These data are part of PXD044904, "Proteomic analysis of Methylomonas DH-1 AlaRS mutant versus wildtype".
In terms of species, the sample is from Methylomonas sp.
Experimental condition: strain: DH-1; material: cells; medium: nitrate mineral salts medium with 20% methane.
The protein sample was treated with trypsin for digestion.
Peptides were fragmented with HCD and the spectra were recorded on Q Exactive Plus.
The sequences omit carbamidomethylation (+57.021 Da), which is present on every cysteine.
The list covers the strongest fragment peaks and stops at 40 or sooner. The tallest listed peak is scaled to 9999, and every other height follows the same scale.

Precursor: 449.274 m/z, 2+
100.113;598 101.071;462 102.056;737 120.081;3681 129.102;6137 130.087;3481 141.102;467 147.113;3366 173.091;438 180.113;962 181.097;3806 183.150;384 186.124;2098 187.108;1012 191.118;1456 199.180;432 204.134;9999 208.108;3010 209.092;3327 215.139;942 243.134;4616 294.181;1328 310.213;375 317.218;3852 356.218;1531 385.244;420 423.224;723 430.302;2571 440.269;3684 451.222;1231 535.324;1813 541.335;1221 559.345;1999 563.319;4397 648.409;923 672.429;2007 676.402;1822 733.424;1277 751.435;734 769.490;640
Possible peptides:
1) QPLELLGK [99%]
Modifications: none
Formula: C41H72N10O12
Calculated mass: 896.5331 Da
Explained intensity: 79%
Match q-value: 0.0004
Measured neutral mass: 896.533 Da
Order not fixed by the main ion series: none
Assigned peaks: 204.134 y2; 129.102 y1-H2O; 243.134 internal LE; 563.319 b5-H2O; 317.218 y3; 440.269 p-H2O++; 130.087 y1-NH3; 147.113 y1; 209.092 b2-NH3; 208.108 b2-H2O; 430.302 y4; 186.124 y2-H2O; 672.429 y6; 559.345 y5; 676.402 b6-H2O; 356.218 internal LEL; 733.424 b7-H2O; 451.222 b4-NH3; 541.335 y5-H2O; 187.108 y2-NH3; 215.139 internal LE-CO; 102.056 E immonium; 751.435 b7; 101.071 a1; 385.244 y7++